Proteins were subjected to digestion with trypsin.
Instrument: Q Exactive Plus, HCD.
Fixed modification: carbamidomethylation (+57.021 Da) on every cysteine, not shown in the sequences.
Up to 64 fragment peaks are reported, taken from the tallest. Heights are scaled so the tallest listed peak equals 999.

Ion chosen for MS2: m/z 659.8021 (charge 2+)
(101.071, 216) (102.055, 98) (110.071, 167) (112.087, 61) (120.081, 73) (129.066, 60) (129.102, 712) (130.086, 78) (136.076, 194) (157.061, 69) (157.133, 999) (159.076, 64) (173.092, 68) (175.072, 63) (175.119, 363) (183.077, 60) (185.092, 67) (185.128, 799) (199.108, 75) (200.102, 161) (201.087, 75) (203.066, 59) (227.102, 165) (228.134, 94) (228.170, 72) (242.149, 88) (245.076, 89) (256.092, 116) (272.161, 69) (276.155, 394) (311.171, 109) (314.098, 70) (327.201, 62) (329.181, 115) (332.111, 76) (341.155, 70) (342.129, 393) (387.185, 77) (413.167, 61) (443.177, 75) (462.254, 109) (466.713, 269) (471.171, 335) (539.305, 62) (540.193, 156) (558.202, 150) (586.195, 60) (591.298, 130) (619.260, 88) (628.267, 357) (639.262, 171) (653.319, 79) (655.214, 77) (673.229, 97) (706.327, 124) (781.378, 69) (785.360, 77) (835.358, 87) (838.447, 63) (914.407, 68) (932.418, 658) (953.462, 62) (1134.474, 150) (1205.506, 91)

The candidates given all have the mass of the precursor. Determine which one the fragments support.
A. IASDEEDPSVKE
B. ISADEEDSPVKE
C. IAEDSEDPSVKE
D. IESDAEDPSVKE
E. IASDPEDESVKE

Answer: E, IASDPEDESVKE. The matched b and y ions number 9 for A, 6 for B, 5 for C, 3 for D and 12 for E.

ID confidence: 0.99
Matched peaks:
102.055  immonium E
157.133  a2+
185.128  b2+
272.161  b3+
276.155  y2+
342.129  internal DPE
387.185  b4+
462.254  y4+
466.713  y8++
471.171  internal PEDE
558.202  internal PEDES
591.298  y5+
706.327  y6+
835.358  y7+
914.407  y8-H2O+
932.418  y8+
1134.474  y10+
1205.506  y11+